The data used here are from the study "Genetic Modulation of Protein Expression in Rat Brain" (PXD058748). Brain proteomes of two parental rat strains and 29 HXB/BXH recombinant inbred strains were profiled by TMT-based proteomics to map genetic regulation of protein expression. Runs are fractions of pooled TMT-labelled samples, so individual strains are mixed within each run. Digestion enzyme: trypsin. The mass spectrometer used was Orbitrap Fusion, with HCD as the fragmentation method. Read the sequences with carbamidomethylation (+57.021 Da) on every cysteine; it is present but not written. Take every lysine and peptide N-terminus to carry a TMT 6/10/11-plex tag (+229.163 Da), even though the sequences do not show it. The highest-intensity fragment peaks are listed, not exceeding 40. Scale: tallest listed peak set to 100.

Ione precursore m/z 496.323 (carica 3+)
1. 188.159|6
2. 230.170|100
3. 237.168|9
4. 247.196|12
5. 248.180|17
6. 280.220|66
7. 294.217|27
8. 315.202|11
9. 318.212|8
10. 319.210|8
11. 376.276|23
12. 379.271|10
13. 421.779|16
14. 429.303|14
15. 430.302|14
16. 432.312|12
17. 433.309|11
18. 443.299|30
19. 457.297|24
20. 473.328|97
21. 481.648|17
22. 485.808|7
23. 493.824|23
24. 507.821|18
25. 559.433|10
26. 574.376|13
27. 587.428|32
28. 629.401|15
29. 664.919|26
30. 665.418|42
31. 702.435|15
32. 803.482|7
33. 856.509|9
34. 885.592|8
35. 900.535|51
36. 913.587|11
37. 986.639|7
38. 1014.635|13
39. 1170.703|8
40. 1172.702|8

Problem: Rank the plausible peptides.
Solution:
* KPTGATPK: 99%

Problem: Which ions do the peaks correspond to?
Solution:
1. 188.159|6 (?)
2. 230.170|100 (cleaved tag)
3. 237.168|9 (y(2)(2+))
4. 247.196|12 (?)
5. 248.180|17 (?)
6. 280.220|66 (?)
7. 294.217|27 (b(1)(2+))
8. 315.202|11 (?)
9. 318.212|8 (?)
10. 319.210|8 (?)
11. 376.276|23 (y(1))
12. 379.271|10 (?)
13. 421.779|16 (b(4)(2+))
14. 429.303|14 (?)
15. 430.302|14 (?)
16. 432.312|12 (?)
17. 433.309|11 (?)
18. 443.299|30 (?)
19. 457.297|24 (b(5)(2+))
20. 473.328|97 (y(2))
21. 481.648|17 (?)
22. 485.808|7 (?)
23. 493.824|23 (?)
24. 507.821|18 (b(6)(2+))
25. 559.433|10 (a(1))
26. 574.376|13 (y(3))
27. 587.428|32 (b(1))
28. 629.401|15 (?)
29. 664.919|26 (?)
30. 665.418|42 (?)
31. 702.435|15 (y(5))
32. 803.482|7 (y(6))
33. 856.509|9 (?)
34. 885.592|8 (a(5))
35. 900.535|51 (y(7))
36. 913.587|11 (b(5))
37. 986.639|7 (a(6))
38. 1014.635|13 (b(6))
39. 1170.703|8 (?)
40. 1172.702|8 (?)

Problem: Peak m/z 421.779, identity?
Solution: The signal at m/z 421.779 is annotated b(4)(2+): the first 4 residues (KPTG), charge 2+.

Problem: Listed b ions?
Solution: b1, b4, b5 and b6.

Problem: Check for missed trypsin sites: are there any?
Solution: Missed cleavages: none.

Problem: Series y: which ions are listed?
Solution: y1, y2, y3, y5, y6 and y7.